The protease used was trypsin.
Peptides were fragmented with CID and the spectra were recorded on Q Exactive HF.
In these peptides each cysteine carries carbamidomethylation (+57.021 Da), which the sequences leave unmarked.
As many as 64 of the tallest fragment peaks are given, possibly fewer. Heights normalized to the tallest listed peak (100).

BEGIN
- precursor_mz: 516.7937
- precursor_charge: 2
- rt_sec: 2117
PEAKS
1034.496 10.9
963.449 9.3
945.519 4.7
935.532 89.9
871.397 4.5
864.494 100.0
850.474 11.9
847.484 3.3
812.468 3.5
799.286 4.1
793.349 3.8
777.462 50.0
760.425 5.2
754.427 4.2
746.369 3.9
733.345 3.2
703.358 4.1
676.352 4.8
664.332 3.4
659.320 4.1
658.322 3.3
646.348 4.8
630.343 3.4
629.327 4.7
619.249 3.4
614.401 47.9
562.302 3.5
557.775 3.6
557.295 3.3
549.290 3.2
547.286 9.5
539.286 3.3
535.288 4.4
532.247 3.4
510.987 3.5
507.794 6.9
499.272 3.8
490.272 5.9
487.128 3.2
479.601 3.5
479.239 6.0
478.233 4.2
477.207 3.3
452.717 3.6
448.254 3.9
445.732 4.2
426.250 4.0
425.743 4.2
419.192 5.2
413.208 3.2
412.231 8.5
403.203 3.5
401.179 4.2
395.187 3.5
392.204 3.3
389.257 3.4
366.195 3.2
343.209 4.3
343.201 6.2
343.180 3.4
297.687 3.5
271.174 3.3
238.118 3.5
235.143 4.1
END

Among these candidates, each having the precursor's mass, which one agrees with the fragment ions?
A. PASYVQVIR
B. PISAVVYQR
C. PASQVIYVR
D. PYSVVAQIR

Option A, PASYVQVIR.

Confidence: highly likely
Peak identities: {"614.40": "y5+", "777.46": "y6+ +Y", "864.49": "y7+ +S", "935.53": "y8+ +A", "419.19": "b4+", "271.17": "y2-NH3+", "238.12": "b3-H2O+", "401.18": "b4-H2O+", "507.79": "parent-H2O++", "478.23": "internal SYVQ"}